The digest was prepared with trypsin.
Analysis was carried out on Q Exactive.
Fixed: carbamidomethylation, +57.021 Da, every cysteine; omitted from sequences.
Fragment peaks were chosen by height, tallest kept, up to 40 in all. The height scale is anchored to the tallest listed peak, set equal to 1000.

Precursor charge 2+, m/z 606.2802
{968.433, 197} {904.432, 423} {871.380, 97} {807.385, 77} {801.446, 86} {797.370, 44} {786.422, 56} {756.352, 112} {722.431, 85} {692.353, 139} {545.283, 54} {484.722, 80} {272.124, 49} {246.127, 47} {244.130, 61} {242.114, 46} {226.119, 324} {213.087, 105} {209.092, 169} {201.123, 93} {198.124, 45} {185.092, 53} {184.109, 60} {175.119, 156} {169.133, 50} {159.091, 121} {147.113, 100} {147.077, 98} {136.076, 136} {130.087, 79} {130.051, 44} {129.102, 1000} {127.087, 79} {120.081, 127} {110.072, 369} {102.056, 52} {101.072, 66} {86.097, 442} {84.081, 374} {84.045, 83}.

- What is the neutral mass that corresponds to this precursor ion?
  1210.546 Da. Working: subtract the proton mass 1.00728 from the m/z, then multiply by 2.

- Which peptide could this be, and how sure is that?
  DKPDFWM[+15.9949]TR, 98%

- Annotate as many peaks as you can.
    904.432 y7-CH4SO+
  84.081 immonium K-NH3
  226.119 b2-H2O+
  968.433 y7+
  175.119 y1+
  692.353 y5-CH4SO+
  120.081 immonium F
  159.091 immonium W
  756.352 y5+
  871.380 y6+
  484.722 y7++
  807.385 y6-CH4SO+
  244.130 b2+
  545.283 y4-CH4SO+

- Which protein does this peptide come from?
  Actin-related protein 2 (DPMN_071390, A0A9D3Z2V3), residues 367 to 375.

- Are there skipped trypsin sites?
  There are none.